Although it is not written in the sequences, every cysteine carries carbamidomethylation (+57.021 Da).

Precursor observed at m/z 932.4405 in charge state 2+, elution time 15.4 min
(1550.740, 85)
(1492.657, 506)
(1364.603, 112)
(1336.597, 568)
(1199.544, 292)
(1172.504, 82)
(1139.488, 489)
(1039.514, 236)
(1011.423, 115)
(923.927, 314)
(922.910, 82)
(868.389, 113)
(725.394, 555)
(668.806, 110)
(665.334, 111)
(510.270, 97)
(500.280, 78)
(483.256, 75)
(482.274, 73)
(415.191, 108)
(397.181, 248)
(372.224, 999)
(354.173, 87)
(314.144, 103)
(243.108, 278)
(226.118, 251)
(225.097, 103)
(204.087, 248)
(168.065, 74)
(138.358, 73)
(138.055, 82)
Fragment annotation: y(3) = 372.224, y(4) = 500.280, y(6) = 725.394, y(9) = 1039.514, y(10) = 1199.544, y(11) = 1336.597, y(11)^2+ = 668.806, y(13) = 1550.740, b(2) = 243.108, b(3) = 314.144, b(4) = 415.191, b(6) = 665.334, b(9) = 1011.423, b(10) = 1139.488, b(12) = 1364.603, b(13) = 1492.657, y(4)-H2O = 482.274, y(4)-NH3 = 483.256, b(2)-H2O = 225.097, b(4)-H2O = 397.181, b(5)-H2O = 510.270, precursor-NH3^2+ = 923.927, internal QP = 226.118, internal QPQ = 354.173
Peptide matches:
* NQATIHCGEQPQQPQK (confident, 99%)
PTMs: only the fixed ones; Theoretical neutral mass: 1862.8693 Da; Precursor error: -1.6 ppm; Share of listed intensity explained: 89%; Cleavages seen: 10 of 15; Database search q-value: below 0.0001; Residues the ladder does not order: N1-Q2, G8-E9, P11-Q12, P14-K16

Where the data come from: Sample: Nasonia vitripennis. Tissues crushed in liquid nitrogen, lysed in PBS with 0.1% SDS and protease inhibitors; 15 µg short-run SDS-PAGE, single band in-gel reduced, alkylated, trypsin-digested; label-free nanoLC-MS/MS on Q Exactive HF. The proteins had been digested by trypsin. Measurements were performed with Q Exactive HF as the instrument.